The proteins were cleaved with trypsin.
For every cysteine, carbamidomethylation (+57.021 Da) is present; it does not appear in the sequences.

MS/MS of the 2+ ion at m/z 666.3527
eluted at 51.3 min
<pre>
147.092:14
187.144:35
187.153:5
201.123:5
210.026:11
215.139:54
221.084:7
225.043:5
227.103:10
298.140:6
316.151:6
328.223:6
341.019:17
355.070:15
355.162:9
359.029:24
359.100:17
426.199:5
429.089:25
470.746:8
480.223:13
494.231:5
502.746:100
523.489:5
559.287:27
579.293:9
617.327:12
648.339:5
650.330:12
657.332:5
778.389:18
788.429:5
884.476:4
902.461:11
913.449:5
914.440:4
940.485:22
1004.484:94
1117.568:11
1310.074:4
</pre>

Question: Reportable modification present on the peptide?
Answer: Yes, modified as follows: oxidation on M10.

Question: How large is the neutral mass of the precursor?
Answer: Mass (neutral) 1330.691 Da, computed as (m/z − 1.00728) × 2.

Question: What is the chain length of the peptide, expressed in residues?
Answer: Residues: 12.

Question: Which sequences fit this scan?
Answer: TLLPEQAVSM[Oxidation]AR (near certain, 99%)

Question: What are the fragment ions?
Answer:
mz,ion
480.223,y4
579.293,y5
650.330,y6
778.389,y7
1004.484,y9
502.746,y9²⁺
1117.568,y10
559.287,y10²⁺
215.139,b2
328.223,b3
940.485,y9-CH4SO
470.746,y9-CH4SO²⁺
494.231,y9-NH3²⁺
187.144,a2
227.103,int(PE)
355.162,int(PEQ)
426.199,int(PEQA)

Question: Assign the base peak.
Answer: The m/z 502.746 peak is y9²⁺, meaning the last 9 residues (PEQAVSMAR), charge 2+.

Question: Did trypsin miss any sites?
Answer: Zero.

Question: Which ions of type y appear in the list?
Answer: y4, y5, y6, y7, y9 and y10.

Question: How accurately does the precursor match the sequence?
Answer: m/z (calc) = 666.3530; error = -0.5 ppm.